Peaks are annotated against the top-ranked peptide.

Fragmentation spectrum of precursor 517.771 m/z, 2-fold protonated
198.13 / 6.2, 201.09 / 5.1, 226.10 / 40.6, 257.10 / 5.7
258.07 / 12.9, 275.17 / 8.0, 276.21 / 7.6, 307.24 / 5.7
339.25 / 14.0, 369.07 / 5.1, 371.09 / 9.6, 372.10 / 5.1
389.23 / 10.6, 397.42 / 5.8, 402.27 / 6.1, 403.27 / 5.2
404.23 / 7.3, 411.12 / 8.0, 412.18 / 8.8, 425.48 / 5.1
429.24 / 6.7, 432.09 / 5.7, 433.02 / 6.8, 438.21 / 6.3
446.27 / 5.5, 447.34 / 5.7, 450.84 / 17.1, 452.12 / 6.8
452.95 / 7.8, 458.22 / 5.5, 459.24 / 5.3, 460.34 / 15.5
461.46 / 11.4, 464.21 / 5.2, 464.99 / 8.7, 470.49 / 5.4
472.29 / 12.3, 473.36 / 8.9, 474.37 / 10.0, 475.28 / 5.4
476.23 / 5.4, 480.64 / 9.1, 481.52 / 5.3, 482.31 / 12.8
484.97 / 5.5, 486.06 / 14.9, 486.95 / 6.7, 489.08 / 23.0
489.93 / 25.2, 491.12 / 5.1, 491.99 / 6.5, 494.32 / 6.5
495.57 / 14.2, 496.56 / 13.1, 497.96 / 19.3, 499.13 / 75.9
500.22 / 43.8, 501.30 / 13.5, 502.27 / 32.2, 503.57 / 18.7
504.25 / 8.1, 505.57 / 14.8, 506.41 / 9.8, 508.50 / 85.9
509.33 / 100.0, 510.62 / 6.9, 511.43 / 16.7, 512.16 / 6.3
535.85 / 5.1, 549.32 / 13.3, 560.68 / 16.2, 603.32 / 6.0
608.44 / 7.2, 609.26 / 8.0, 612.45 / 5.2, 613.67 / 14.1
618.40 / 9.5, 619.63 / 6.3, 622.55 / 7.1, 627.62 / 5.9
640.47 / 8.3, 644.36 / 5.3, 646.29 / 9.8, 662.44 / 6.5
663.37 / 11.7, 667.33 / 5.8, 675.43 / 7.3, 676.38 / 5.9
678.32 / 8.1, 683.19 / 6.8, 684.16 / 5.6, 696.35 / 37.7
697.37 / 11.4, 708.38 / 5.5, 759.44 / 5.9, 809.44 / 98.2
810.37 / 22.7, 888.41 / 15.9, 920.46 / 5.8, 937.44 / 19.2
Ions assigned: 389.23 [y3 +LEK]; 549.32 [y4 +C[+57.0215]]; 275.17 [y4^2]; 696.35 [y5 +F]; 809.44 [y6 +L]; 937.44 [y7 +Q]; 226.10 [b2 +PQ]; 339.25 [b3 +L]; 646.29 [b5 +FC[+57.0215]]; 759.44 [b6 +L]; 888.41 [b7 +E]; 678.32 [y5-18]; 920.46 [y7-17]; 198.13 [a2]; 458.22 [a4]; 508.50 [precursor-18^2]; 697.37 [y5 M+1]; 810.37 [y6 M+1]
Likeliest peptide: PQLFC[+57.0215]LEK (prob. 0.99)
Theoretical neutral mass: 1033.5267 Da | Bonds covered: 7 of 7 | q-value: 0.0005 | Neutral mass: 1033.527 Da | Order taken from the database: none

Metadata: Experimental condition: run type: standard; material: synthetic tryptic peptide pool. Spectra were acquired by CID fragmentation; the instrument was Orbitrap Fusion ETD. MS2 resolution: low (0.5 m/z tolerance). The sample consists of synthetic peptides.